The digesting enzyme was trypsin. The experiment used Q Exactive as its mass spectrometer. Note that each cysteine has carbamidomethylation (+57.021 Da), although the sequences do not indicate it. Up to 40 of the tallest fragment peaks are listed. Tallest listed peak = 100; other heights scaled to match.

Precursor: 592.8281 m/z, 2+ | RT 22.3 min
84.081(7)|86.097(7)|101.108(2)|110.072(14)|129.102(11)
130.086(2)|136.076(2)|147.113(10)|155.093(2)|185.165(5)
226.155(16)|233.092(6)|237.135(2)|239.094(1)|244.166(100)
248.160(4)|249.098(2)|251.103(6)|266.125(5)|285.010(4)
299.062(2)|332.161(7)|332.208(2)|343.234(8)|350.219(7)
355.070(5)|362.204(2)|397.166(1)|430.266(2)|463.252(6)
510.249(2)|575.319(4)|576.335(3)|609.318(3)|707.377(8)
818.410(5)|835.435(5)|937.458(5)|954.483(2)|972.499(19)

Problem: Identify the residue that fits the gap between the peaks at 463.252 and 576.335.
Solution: The residue matching the gap of 113.083 is leucine or isoleucine (L/I), residue mass 113.084.

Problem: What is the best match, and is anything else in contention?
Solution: IVHQMITNTK, probability 0.99

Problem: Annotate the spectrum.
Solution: 972.499 y8 | 110.072 imm(H) | 129.102 y1-H2O | 147.113 y1 | 707.377 y6 | 86.097 imm(L/I) | 84.081 imm(K-NH3) | 350.219 b3 | 463.252 y4 | 185.165 a2 | 818.410 y7-NH3 | 835.435 y7 | 248.160 y2 | 576.335 y5 | 609.318 b5 | 130.086 y1-NH3 | 332.208 b3-H2O | 510.249 internal-HQMI | 101.108 imm(K) | 362.204 y3 | 954.483 y8-H2O | 397.166 internal-HQM